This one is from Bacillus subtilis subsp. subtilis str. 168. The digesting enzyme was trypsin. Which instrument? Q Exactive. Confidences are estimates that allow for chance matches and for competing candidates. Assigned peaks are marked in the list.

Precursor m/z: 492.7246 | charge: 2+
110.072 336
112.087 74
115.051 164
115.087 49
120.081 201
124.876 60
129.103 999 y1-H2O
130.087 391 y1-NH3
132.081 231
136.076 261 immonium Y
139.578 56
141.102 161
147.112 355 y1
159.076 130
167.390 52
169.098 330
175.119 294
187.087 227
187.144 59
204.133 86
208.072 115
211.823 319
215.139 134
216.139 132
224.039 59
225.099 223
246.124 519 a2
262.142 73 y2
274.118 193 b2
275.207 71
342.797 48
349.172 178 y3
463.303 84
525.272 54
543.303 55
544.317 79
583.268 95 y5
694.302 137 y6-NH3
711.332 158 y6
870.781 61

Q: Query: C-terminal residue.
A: K = lysine.

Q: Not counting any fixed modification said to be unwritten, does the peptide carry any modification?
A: None.

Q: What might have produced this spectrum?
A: SWQAYSDK
Estimated probability: 99%

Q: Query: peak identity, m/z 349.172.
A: Ion y3 is the peak at m/z 349.172: the last 3 residues (SDK), charge 1+.

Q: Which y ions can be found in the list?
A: y1, y2, y3, y5 and y6.

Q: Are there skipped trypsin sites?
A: None were missed.